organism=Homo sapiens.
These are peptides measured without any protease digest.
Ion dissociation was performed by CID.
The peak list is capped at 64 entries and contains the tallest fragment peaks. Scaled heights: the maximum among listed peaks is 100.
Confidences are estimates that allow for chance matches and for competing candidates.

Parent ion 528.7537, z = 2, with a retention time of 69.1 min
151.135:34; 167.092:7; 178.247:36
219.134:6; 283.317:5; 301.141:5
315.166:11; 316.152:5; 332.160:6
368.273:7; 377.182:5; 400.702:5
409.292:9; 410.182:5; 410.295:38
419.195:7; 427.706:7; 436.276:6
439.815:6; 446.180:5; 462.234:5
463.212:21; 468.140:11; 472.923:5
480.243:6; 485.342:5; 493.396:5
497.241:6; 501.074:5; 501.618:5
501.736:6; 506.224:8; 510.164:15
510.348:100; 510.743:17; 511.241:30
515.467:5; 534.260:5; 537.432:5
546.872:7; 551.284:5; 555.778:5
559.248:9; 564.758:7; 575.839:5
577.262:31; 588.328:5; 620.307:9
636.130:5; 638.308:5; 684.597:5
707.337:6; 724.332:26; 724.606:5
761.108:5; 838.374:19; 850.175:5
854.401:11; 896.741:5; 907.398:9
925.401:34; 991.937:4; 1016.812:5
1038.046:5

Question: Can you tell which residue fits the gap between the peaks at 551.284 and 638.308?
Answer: Gap 87.024: serine (S), residue mass 87.032.

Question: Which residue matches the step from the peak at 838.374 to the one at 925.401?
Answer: Taking the difference yields 87.027, in agreement with serine (S), residue mass 87.032.

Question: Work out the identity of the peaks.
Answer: [(219.134, "y2"), (315.166, "y3-H2O"), (316.152, "y3-NH3"), (332.160, "b3"), (419.195, "b4"), (462.234, "y4-H2O"), (463.212, "y4-NH3"), (480.243, "y4"), (506.224, "b5"), (534.260, "y5-NH3"), (551.284, "y5"), (559.248, "b6-H2O"), (577.262, "b6"), (620.307, "y6-H2O"), (638.308, "y6"), (707.337, "y7-H2O"), (724.332, "b7"), (838.374, "b8"), (854.401, "y8-H2O"), (907.398, "b9-H2O"), (925.401, "b9")]

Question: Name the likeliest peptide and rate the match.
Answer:
* SPFSSAFNSL (0.99)

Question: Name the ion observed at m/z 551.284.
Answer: The identity of the m/z 551.284 peak is y5: the last 5 residues (AFNSL), charge 1+.

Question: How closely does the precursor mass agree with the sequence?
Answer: Calc. m/z 528.7535, error +0.4 ppm.